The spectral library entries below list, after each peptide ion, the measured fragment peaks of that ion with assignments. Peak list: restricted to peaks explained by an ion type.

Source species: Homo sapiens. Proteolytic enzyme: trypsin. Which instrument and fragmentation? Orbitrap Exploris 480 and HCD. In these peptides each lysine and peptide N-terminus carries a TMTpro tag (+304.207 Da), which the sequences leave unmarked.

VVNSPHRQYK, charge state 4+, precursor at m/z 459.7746
{"mz": 110.0713, "int": 14} Imm-H
{"mz": 136.0757, "int": 8} Imm-Y
{"mz": 214.1186, "int": 5} int(VN)
{"mz": 305.2144, "int": 37} intact tag
{"mz": 345.8724, "int": 6} y5+++
{"mz": 376.2879, "int": 20} a1
{"mz": 378.2232, "int": 17} y6+++
{"mz": 404.2828, "int": 100} b1
{"mz": 449.7752, "int": 12} y4++
{"mz": 451.3199, "int": 29} y1
{"mz": 455.5178, "int": 9} prec-NH3++++
{"mz": 503.3512, "int": 53} b2
{"mz": 518.3046, "int": 35} y5++
{"mz": 558.3170, "int": 8} y6-NH3++
{"mz": 566.8309, "int": 81} y6++
{"mz": 610.3467, "int": 22} y7++
{"mz": 614.3837, "int": 9} y2
{"mz": 617.3942, "int": 31} b3
{"mz": 658.8559, "int": 8} y8-NH3++
{"mz": 667.3682, "int": 27} y8++
{"mz": 704.4251, "int": 7} b4
{"mz": 708.3892, "int": 6} y9-NH3++
{"mz": 716.9029, "int": 13} y9++
Confidence in the match: almost certain, 99%

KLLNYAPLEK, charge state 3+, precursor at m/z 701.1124
{"mz": 183.1491, "int": 5} int(PL-CO)
{"mz": 211.1441, "int": 3} int(PL)
{"mz": 305.2143, "int": 5} intact tag
{"mz": 369.2617, "int": 7} b1++
{"mz": 395.7531, "int": 12} y4++
{"mz": 425.8038, "int": 11} b2++
{"mz": 451.3197, "int": 15} y1
{"mz": 482.3457, "int": 16} b3++
{"mz": 539.3671, "int": 34} b4++
{"mz": 580.3621, "int": 17} y2
{"mz": 620.8987, "int": 52} b5++
{"mz": 647.9052, "int": 3} b6-NH3++
{"mz": 656.4173, "int": 100} b6++
{"mz": 693.4453, "int": 8} y3
{"mz": 695.1132, "int": 3} prec-H2O+++
{"mz": 695.4358, "int": 14} prec-NH3+++
{"mz": 704.9437, "int": 3} b7++
{"mz": 737.5161, "int": 3} b1
{"mz": 761.4852, "int": 6} b8++
{"mz": 790.4987, "int": 88} y4
{"mz": 826.0069, "int": 6} b9++
{"mz": 861.5360, "int": 17} y5
{"mz": 963.6845, "int": 3} b3
{"mz": 1024.5996, "int": 6} y6
{"mz": 1077.7277, "int": 4} b4
{"mz": 1138.6416, "int": 7} y7
{"mz": 1240.7894, "int": 7} b5
{"mz": 1251.7256, "int": 3} y8
{"mz": 1311.8275, "int": 14} b6
{"mz": 1364.8097, "int": 3} y9
Confidence in the match: almost certain, 99%

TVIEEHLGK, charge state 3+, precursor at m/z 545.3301
{"mz": 110.0704, "int": 100} Imm-H
{"mz": 223.1536, "int": 5} int(HL-CO)
{"mz": 239.1119, "int": 2} int(EH-CO)
{"mz": 249.0964, "int": 5} int(EH-H2O)
{"mz": 251.1483, "int": 5} int(HL)
{"mz": 259.0905, "int": 2} int(EE)
{"mz": 267.1067, "int": 6} int(EH)
{"mz": 305.2122, "int": 5} intact tag
{"mz": 378.1375, "int": 2} int(EEH-H2O)
{"mz": 379.7429, "int": 11} y4++
{"mz": 380.1894, "int": 2} int(EHL)
{"mz": 396.1477, "int": 2} int(EEH)
{"mz": 406.2587, "int": 10} b1
{"mz": 444.2632, "int": 3} y5++
{"mz": 451.3164, "int": 10} y1
{"mz": 477.3315, "int": 3} a2
{"mz": 487.3162, "int": 1} b2-H2O
{"mz": 498.2737, "int": 3} b6-H2O++
{"mz": 505.3266, "int": 22} b2
{"mz": 507.2790, "int": 31} b6++
{"mz": 508.3373, "int": 77} y2
{"mz": 539.3221, "int": 4} prec-H2O+++
{"mz": 563.8199, "int": 3} b7++
{"mz": 590.4156, "int": 2} a3
{"mz": 592.3297, "int": 2} b8++
{"mz": 618.4095, "int": 22} b3
{"mz": 621.4205, "int": 41} y3
{"mz": 719.4551, "int": 3} a4
{"mz": 747.4513, "int": 32} b4
{"mz": 758.4783, "int": 7} y4
{"mz": 848.4977, "int": 7} a5
{"mz": 858.4882, "int": 2} b5-H2O
{"mz": 876.4924, "int": 68} b5
{"mz": 887.5223, "int": 2} y5
{"mz": 985.5571, "int": 2} a6
{"mz": 1013.5519, "int": 4} b6
{"mz": 1016.5632, "int": 2} y6
{"mz": 1126.6339, "int": 2} b7
Confidence in the match: almost certain, 99%

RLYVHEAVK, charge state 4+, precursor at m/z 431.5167
{"mz": 110.0713, "int": 41} Imm-H
{"mz": 136.0756, "int": 3} Imm-Y
{"mz": 173.0919, "int": 3} int(EA-CO)
{"mz": 201.0869, "int": 3} int(EA)
{"mz": 275.6973, "int": 2} y2++
{"mz": 305.2141, "int": 12} intact tag
{"mz": 325.2014, "int": 27} b5+++
{"mz": 368.2157, "int": 46} b6+++
{"mz": 369.2353, "int": 7} b3++
{"mz": 391.8947, "int": 27} b7+++
{"mz": 418.7692, "int": 31} b4++
{"mz": 427.0152, "int": 5} prec-H2O++++
{"mz": 451.3199, "int": 76} y1
{"mz": 487.2986, "int": 100} b5++
{"mz": 543.3069, "int": 3} b6-NH3++
{"mz": 550.3884, "int": 28} y2
{"mz": 551.8197, "int": 43} b6++
{"mz": 587.3382, "int": 30} b7++
{"mz": 621.4250, "int": 11} y3
{"mz": 622.8743, "int": 2} y8-H2O++
{"mz": 737.4634, "int": 3} b3
{"mz": 808.5386, "int": 4} a4
{"mz": 836.5312, "int": 4} b4
Confidence in the match: almost certain, 98%

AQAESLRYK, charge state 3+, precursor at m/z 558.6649
{"mz": 136.0753, "int": 22} Imm-Y
{"mz": 305.2134, "int": 48} intact tag
{"mz": 348.2557, "int": 18} a1
{"mz": 376.2505, "int": 56} b1
{"mz": 377.2317, "int": 22} y3-NH3++
{"mz": 451.3185, "int": 72} y1
{"mz": 485.8024, "int": 100} y5++
{"mz": 504.3083, "int": 55} b2
{"mz": 530.8053, "int": 64} b7++
{"mz": 575.3456, "int": 43} b3
{"mz": 614.3814, "int": 99} y2
{"mz": 649.8720, "int": 33} y8++
{"mz": 704.3881, "int": 75} b4
{"mz": 753.4554, "int": 53} y3-NH3
{"mz": 791.4196, "int": 44} b5
{"mz": 953.5701, "int": 18} y5-NH3
{"mz": 970.6039, "int": 14} y5
{"mz": 1043.5729, "int": 18} b7-NH3
{"mz": 1170.6758, "int": 23} y7
{"mz": 1298.7325, "int": 20} y8
Confidence in the match: almost certain, 99%

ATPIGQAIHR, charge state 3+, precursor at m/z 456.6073
{"mz": 110.0712, "int": 13} Imm-H
{"mz": 158.0922, "int": 2} y1-NH3
{"mz": 175.1189, "int": 18} y1
{"mz": 186.0872, "int": 6} int(GQ)
{"mz": 257.1240, "int": 4} int(GQA)
{"mz": 295.1512, "int": 6} y2-NH3
{"mz": 304.1687, "int": 4} y5-NH3++
{"mz": 305.2143, "int": 9} intact tag
{"mz": 312.1777, "int": 11} y2
{"mz": 341.1933, "int": 2} y6++
{"mz": 348.2563, "int": 4} a1
{"mz": 376.2514, "int": 20} b1
{"mz": 425.2615, "int": 11} y3
{"mz": 449.3032, "int": 4} a2
{"mz": 459.2885, "int": 29} b2-H2O
{"mz": 477.2990, "int": 100} b2
{"mz": 479.2724, "int": 3} y4-NH3
{"mz": 496.2989, "int": 21} y4
{"mz": 607.3334, "int": 3} y5-NH3
{"mz": 624.3571, "int": 11} y5
{"mz": 659.4404, "int": 4} a4
{"mz": 664.3523, "int": 11} y6-NH3
{"mz": 681.3788, "int": 67} y6
{"mz": 687.4352, "int": 8} b4
{"mz": 744.4583, "int": 5} b5
{"mz": 777.4348, "int": 2} y7-NH3
{"mz": 794.4627, "int": 10} y7
{"mz": 891.5138, "int": 5} y8
Confidence in the match: almost certain, 99%